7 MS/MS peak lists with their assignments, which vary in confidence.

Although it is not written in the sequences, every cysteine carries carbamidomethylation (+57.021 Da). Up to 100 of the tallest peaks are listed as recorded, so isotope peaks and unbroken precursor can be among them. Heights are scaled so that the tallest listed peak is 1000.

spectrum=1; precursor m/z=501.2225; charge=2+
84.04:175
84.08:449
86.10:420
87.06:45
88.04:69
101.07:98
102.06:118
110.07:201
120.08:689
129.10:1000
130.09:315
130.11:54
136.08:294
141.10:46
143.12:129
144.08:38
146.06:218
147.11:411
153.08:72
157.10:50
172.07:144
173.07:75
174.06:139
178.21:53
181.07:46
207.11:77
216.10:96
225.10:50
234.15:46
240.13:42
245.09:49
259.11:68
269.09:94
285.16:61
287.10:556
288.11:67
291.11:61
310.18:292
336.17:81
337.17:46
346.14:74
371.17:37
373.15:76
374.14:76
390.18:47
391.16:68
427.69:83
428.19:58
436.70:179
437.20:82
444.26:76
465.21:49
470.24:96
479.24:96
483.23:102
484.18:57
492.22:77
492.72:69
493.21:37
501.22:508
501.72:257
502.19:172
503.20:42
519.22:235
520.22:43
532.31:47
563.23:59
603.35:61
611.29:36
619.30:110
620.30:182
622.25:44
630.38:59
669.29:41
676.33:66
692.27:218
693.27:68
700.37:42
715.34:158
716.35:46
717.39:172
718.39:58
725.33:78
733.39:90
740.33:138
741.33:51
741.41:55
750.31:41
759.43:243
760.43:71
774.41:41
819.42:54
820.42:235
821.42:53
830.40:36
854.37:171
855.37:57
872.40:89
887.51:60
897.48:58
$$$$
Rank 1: T(ph)ISYFYK (high, 90%); else TIS(ph)YFYK (very low, 5%)
Precursor error: -0.3 ppm | Residues whose order the peaks leave open: I2-S3, Y4-F5
Peak identities under the best match:
m/z 84.08: K-NH3 immonium
m/z 86.10: L/I immonium
m/z 120.08: F immonium
m/z 129.10: y1-H2O
m/z 130.09: y1-NH3
m/z 130.11: y1-H2O 13C
m/z 136.08: Y immonium
m/z 147.11: y1
m/z 310.18: y2
m/z 492.22: precursor-H2O++
m/z 492.72: precursor-H2O++ 13C
m/z 493.21: precursor-H2O++ 13C2
m/z 501.22: precursor++
m/z 501.72: precursor++ 13C
m/z 620.30: y4
m/z 692.27: b5
m/z 693.27: b5 13C
m/z 820.42: y6
m/z 821.42: y6 13C

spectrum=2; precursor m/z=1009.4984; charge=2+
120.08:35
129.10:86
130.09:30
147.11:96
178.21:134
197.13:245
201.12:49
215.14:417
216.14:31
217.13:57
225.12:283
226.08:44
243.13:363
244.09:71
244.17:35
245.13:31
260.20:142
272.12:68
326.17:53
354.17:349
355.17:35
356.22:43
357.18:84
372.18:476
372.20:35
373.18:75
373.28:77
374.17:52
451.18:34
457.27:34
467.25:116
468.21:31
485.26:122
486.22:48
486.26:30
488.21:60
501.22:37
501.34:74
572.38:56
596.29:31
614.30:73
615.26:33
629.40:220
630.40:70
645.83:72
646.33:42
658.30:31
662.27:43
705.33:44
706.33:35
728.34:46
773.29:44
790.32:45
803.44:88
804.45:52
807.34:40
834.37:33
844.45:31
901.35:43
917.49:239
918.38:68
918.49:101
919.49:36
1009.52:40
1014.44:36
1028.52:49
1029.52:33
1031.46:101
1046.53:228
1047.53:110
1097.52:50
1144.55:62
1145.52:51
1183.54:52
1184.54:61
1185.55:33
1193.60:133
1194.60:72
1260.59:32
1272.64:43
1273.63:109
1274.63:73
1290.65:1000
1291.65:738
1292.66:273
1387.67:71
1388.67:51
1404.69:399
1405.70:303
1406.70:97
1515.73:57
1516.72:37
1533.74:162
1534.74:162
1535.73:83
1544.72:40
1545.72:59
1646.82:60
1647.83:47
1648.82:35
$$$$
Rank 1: unidentified

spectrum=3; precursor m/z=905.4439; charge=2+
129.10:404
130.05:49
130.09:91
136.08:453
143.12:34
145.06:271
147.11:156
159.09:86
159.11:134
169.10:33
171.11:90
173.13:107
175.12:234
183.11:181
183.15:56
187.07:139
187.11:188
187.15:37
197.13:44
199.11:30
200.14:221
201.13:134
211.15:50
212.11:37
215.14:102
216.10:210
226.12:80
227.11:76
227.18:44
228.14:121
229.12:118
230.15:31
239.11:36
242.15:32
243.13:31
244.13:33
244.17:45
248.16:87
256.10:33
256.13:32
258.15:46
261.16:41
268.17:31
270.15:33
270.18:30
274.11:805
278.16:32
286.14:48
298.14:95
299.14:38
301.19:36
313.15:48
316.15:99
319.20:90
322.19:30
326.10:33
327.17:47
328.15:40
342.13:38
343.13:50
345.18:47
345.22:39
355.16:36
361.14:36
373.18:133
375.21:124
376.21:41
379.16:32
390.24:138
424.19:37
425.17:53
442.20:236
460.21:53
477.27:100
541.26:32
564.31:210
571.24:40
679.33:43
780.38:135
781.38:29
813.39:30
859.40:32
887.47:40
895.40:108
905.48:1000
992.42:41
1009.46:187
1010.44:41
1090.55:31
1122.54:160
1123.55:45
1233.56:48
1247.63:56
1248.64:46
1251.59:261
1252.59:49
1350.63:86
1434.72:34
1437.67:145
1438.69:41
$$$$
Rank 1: no peptide assigned

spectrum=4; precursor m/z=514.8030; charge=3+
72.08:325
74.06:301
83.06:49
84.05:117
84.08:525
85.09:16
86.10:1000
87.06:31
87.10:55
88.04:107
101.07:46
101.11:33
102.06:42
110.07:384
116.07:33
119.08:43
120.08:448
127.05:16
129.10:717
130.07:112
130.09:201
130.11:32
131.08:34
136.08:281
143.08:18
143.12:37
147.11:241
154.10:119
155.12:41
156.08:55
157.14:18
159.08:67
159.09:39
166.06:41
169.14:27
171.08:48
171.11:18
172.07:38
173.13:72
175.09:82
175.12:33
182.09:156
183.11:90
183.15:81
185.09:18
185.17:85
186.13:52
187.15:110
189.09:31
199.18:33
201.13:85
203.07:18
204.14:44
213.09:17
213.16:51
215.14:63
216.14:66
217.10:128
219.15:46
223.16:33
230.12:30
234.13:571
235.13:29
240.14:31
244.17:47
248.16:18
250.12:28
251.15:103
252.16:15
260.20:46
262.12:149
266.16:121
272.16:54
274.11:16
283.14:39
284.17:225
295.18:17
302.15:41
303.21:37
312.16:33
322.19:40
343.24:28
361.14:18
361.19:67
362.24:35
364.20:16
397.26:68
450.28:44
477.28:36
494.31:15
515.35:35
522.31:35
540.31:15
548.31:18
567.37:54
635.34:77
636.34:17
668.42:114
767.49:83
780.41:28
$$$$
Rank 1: unknown

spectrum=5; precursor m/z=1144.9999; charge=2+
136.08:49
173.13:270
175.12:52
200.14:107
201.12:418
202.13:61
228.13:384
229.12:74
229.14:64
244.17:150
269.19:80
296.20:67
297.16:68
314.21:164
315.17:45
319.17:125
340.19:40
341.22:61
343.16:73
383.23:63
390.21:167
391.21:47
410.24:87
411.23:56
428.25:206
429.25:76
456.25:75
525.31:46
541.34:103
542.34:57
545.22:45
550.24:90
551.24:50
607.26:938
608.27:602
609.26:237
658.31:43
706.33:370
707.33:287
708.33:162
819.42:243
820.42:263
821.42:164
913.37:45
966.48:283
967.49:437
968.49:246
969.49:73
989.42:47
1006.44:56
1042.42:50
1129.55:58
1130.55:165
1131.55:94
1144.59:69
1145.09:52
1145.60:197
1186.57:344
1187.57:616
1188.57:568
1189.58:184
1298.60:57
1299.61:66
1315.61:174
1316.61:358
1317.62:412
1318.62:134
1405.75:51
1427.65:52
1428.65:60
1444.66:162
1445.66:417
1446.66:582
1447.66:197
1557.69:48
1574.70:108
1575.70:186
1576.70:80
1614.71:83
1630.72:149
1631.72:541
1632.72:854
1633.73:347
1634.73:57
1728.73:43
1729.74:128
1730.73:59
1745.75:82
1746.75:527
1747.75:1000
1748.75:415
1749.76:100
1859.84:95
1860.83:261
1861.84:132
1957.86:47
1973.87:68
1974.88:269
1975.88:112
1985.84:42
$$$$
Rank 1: no confident match

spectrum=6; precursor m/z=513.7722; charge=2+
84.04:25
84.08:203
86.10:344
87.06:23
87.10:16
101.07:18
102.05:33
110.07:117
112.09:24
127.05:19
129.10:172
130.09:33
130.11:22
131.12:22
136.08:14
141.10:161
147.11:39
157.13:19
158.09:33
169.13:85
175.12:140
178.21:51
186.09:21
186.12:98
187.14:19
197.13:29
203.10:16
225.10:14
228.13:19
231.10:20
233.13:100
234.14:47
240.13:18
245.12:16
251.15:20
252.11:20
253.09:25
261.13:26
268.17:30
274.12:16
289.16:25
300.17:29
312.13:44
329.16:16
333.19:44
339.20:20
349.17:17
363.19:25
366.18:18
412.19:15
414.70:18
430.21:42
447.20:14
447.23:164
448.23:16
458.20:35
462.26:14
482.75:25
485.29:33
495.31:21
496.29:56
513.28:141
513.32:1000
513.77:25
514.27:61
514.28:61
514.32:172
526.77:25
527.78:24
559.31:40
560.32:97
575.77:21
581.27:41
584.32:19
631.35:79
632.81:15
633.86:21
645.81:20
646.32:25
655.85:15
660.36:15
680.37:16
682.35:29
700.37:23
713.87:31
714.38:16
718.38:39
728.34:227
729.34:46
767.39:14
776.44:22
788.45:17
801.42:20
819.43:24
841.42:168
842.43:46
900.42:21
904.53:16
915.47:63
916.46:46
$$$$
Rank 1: KGLT(ph)NSKAK (low, 50%); else GKLT(ph)NSKAK (very low, 25%); else KGLTNS(ph)KAK (very low, 20%)
Peak identities under the best match:
m/z 84.08: K-NH3 immonium
m/z 86.10: L/I immonium
m/z 87.06: N immonium
m/z 87.10: L/I immonium 13C
m/z 129.10: y1-H2O
m/z 130.09: y1-NH3
m/z 130.11: y1-H2O 13C
m/z 147.11: y1
m/z 186.12: b2
m/z 412.19: y7-H2O++
m/z 496.29: b5-H3PO4
m/z 513.77: precursor++
m/z 728.34: y6
m/z 729.34: y6 13C
m/z 841.42: y7
m/z 842.43: y7 13C

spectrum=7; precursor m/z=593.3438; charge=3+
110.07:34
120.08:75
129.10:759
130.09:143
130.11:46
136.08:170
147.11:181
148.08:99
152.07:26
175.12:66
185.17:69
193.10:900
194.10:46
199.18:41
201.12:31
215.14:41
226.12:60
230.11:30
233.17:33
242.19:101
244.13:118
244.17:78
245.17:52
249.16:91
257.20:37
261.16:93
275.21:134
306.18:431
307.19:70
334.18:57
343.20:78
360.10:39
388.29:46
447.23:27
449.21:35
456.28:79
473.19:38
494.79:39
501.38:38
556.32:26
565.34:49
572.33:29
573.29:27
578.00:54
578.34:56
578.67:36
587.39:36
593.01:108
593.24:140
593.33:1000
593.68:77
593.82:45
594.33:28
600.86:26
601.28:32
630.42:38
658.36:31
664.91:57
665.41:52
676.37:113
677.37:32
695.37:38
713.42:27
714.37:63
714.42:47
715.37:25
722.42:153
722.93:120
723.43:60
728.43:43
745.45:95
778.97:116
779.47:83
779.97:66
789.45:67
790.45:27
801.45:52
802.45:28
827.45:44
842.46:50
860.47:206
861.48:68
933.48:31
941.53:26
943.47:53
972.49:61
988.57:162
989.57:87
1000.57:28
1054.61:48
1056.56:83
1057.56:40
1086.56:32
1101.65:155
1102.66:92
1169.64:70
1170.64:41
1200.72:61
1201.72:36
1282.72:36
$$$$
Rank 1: unassigned

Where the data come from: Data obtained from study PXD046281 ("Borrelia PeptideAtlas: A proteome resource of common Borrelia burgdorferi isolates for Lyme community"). Organism: Borreliella burgdorferi. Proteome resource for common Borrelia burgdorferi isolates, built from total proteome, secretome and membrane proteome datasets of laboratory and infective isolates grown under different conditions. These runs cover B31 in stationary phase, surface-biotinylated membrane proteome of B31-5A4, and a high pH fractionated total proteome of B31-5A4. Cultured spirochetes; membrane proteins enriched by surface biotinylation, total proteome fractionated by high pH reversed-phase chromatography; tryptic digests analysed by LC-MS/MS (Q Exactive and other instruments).